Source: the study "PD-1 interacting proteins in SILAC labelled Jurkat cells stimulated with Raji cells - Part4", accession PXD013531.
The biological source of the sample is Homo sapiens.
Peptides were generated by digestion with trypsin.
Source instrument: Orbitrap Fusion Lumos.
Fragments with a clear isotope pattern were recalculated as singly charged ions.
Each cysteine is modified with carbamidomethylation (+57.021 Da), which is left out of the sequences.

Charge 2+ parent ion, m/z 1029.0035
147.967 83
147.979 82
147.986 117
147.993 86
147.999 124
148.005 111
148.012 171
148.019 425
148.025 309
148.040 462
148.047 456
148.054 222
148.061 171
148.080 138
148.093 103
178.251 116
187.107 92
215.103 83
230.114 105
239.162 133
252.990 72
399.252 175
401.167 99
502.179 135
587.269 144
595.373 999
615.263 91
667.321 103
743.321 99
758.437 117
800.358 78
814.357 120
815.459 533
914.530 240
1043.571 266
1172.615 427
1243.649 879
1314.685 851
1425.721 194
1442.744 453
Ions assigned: 399.252 y3, 595.373 y5, 758.437 y6, 815.459 y7, 914.530 y8, 1043.571 y9, 1172.615 y10, 1243.649 y11, 1314.685 y12, 1442.744 y13, 215.103 b2, 502.179 b5, 615.263 b6, 743.321 b7, 814.357 b8, 1425.721 y13-NH3, 187.107 a2, 587.269 a6, 401.167 internal-DDGL
Best match: DVDDGLQAAEEVGYPVMIK(+8)
Probability correct: 99%
PTMs: a heavy SILAC label on K19
Formula: C83[13C]6H141N19[15N]2O32S
Calculated mass: 2055.9914 Da
Mass error: +0.5 ppm
Explained intensity: 62%
Backbone bonds with an ion: 12 of 18
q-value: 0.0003
Protein's organism: Homo sapiens
Neutral mass: 2055.992 Da